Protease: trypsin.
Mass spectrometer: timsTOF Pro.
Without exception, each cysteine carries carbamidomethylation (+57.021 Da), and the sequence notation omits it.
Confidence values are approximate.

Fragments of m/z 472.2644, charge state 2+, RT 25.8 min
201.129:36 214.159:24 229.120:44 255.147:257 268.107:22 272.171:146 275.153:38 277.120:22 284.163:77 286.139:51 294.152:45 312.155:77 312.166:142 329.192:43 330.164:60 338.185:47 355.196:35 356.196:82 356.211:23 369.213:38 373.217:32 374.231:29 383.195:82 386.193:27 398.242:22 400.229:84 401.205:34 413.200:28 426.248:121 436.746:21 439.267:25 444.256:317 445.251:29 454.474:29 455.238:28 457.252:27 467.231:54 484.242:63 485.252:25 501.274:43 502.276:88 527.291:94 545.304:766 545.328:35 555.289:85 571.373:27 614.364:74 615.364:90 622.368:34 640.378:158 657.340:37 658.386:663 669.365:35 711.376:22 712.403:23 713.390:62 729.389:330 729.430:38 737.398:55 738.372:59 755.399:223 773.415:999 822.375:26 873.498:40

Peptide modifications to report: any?
No, none.

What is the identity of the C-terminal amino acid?
It is arginine (R).

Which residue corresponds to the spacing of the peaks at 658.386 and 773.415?
Subtraction gives 115.029, which matches the residue mass of aspartate (D) (115.027).

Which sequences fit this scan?
AVDLTATPR (high, 99%)

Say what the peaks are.
  229.120 int. DL
  255.147 y2-NH3
  272.171 y2
  286.139 b3
  312.155 int. DLT-H2O
  330.164 int. DLT
  356.196 y3-NH3
  373.217 y3
  401.205 int. DLTA
  426.248 y4-H2O
  436.746 y8++
  444.256 y4
  527.291 y5-H2O
  545.304 y5
  640.378 y6-H2O
  658.386 y6
  755.399 y7-H2O
  773.415 y7

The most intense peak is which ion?
m/z 773.415 corresponds to y7, i.e. the last 7 residues (DLTATPR), charge 1+.

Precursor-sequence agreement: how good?
Calculated m/z 472.2640 implies an error of +0.8 ppm.

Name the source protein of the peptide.
Hemopexin (hpxb, A0A8D0ARE1, Sander lucioperca), residues 378 to 386.